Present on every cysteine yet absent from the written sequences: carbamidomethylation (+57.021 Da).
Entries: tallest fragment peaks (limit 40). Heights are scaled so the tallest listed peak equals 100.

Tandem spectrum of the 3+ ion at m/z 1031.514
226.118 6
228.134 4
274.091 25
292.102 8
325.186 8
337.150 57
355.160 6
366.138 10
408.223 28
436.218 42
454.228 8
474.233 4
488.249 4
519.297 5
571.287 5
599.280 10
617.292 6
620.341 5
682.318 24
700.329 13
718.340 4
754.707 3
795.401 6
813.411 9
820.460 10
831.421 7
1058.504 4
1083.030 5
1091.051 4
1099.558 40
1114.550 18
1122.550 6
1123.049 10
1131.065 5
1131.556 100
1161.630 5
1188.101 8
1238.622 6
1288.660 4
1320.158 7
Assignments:
y19^2 1083.030
y20^2 1131.556
y21^2 1188.101
y22^2 1238.622
y23^2 1320.158
b3 355.160
b4 454.228
b5 617.292
b6 718.340
b7 831.421
y20-CH4SO^2 1099.558
y20-H2O^2 1122.550
y20-NH3^2 1123.049
b3-H2O 337.150
b4-H2O 436.218
b5-H2O 599.280
b6-H2O 700.329
b7-H2O 813.411
internal PQ 226.118
internal QV 228.134
internal PQV 325.186
internal PQVY 488.249
Candidate peptides:
#1 EPQVYTLPPSQEEM[Oxidation]TKNQVSLTCLVKG | toss-up
Measured neutral mass: 3091.520 Da

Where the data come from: Taxon: Homo sapiens. The sample: material: serum antibodies; extract: desmoglein affinity-purified (bound) fraction; method: LC-MS/MS, Q Exactive Plus. The technique used to fragment the peptides was HCD.